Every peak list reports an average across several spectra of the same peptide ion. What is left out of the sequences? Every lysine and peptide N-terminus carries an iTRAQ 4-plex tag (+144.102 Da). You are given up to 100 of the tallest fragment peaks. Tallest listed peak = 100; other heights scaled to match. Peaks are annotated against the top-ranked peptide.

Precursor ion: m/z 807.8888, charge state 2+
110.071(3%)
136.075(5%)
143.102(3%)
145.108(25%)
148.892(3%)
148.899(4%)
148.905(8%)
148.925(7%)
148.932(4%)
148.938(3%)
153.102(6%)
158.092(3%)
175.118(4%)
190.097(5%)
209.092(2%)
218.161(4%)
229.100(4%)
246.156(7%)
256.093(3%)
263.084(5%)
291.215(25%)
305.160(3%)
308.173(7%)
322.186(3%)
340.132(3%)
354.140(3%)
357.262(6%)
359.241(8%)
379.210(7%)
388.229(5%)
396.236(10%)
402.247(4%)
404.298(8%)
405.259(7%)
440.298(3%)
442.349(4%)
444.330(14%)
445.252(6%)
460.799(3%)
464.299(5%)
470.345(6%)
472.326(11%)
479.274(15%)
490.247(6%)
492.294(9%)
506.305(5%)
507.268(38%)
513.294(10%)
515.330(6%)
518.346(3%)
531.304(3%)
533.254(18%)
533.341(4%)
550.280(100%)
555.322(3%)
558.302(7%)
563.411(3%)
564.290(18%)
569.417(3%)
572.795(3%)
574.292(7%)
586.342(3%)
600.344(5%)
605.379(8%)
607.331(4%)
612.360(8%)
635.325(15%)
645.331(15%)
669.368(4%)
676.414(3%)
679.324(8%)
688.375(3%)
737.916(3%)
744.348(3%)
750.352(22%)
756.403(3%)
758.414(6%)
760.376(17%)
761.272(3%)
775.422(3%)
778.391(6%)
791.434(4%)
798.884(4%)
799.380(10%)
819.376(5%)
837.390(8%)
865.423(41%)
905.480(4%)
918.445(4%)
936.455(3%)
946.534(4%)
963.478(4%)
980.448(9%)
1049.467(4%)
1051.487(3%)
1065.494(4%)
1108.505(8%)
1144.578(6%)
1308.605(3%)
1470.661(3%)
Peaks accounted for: 175.118 (y1 +R), 322.186 (y2 +F), 550.280 (y4 +PM), 679.324 (y5 +E), 778.391 (y6 +V), 865.423 (y7 +S), 980.448 (y8 +D), 1051.487 (y9 +A), 1108.505 (y10 +G), 308.173 (b1 +Y), 379.210 (b2 +A), 507.268 (b3 +Q), 564.290 (b4 +G), 635.325 (b5 +A), 750.352 (b6 +D), 837.390 (b7 +S), 936.455 (b8 +V), 1065.494 (b9 +E), 158.092 (y1-NH3), 305.160 (y2-NH3), 533.254 (y4-NH3), 760.376 (y6-H2O), 490.247 (b3-NH3), 819.376 (b7-H2O), 918.445 (b8-H2O), 479.274 (a3), 607.331 (a5), 798.884 (precursor-H2O 2+), 799.380 (precursor-NH3 2+), 229.100 (int(PM)), 136.075 (immonium Y), 145.108 (cleaved tag)
Assignment: YAQGADSVEPMFR
Posterior probability: 99%
Other candidates: n/a
PTMs: only the fixed ones; Formula: C68[13C]3H107N18[15N]O22S; Calculated monoisotopic mass: 1613.7630 Da; Explained intensity: 54%; Stretches of unproven order: P10-M11

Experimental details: Species of origin: Plasmodium falciparum. Fragmented using HCD.